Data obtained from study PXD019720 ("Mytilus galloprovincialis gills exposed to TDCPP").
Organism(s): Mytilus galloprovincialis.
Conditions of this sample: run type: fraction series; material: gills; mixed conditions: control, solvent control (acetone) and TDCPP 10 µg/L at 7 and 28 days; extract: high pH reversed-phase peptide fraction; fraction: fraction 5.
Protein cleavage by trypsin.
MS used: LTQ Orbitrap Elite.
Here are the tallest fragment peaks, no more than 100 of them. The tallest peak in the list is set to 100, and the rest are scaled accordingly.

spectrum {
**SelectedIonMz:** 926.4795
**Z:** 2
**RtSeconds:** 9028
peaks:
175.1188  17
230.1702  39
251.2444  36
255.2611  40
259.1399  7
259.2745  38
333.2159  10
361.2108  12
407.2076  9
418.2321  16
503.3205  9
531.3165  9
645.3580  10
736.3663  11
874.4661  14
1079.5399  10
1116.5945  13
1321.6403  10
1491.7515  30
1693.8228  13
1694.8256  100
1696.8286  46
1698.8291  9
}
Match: [TMT6plex]-MGLNQTLELSEMTR (confident)
PTMs: a TMT 6/10/11-plex tag on the N-terminus
Calculated monoisotopic mass: 1850.9433 Da
Error: +0.6 ppm
Bond coverage: 9 of 13
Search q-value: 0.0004
Protein's organism: Mytilus galloprovincialis
Assigned peaks:
y1 175.1188
tag ion 230.1702
y2-NH3 259.1399
a1 333.2159
b1 361.2108
y3 407.2076
b2 418.2321
a3 503.3205
b3 531.3165
b4 645.3580
y6 736.3663
b6 874.4661
y9 1079.5399
b8 1116.5945
y11 1321.6403
y13 1491.7515